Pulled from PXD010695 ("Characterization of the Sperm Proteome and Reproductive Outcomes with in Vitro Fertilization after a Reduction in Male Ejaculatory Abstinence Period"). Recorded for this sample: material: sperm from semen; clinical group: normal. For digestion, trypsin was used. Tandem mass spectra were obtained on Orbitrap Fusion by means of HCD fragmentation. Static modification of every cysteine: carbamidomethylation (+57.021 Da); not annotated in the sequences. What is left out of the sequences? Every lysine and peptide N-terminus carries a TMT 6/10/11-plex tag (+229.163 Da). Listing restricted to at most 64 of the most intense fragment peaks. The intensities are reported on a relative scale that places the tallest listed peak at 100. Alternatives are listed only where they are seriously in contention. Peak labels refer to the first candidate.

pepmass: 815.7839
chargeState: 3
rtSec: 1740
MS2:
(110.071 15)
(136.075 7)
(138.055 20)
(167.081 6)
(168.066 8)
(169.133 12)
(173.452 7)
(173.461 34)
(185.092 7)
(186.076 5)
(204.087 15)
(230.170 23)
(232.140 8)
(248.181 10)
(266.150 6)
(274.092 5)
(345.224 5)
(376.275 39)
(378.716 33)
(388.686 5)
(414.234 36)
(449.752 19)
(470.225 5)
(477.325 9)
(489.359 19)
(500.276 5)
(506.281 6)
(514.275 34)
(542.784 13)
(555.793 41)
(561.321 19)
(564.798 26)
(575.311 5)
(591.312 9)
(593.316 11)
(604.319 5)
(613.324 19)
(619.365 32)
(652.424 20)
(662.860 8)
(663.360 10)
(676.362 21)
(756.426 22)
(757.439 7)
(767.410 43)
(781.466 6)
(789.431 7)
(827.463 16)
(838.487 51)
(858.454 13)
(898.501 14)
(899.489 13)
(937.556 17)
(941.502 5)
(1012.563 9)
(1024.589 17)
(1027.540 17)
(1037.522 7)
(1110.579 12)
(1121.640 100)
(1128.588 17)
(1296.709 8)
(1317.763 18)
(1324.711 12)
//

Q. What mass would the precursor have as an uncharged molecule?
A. Neutral mass: 2444.330 Da; formula: (m/z − 1.00728) × 3.

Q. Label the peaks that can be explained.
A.
110.071  immonium H
136.075  immonium Y
167.081  internal PS-H2O
185.092  internal PS
230.170  tag ion
376.275  y1
378.716  b4++
414.234  b5++
449.752  b6++
470.225  internal PSVGE
489.359  y2
506.281  b2
514.275  b7++
555.793  b8-H2O++
561.321  y8++
564.798  b8++
604.319  b9-H2O++
613.324  b9++
619.365  b3
652.424  y3
662.860  b10++
663.360  b10++ isotope
756.426  b4
781.466  y4
827.463  b5
838.487  y5
898.501  b6
937.556  y6
1024.589  y7
1027.540  b7
1110.579  b8-H2O
1121.640  y8
1128.588  b8
1296.709  a10
1317.763  y10
1324.711  b10

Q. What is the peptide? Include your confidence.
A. EFLHAAETPVPSVGEYLK
Posterior probability: 0.99

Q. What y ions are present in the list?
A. y1, y2, y3, y4, y5, y6, y7, y8 and y10.

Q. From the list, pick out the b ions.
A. b2, b3, b4, b5, b6, b7, b8, b9 and b10.

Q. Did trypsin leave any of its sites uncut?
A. It has none.

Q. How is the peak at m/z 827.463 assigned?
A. Ion b5 is the peak at m/z 827.463: the first 5 residues (EFLHA), charge 1+.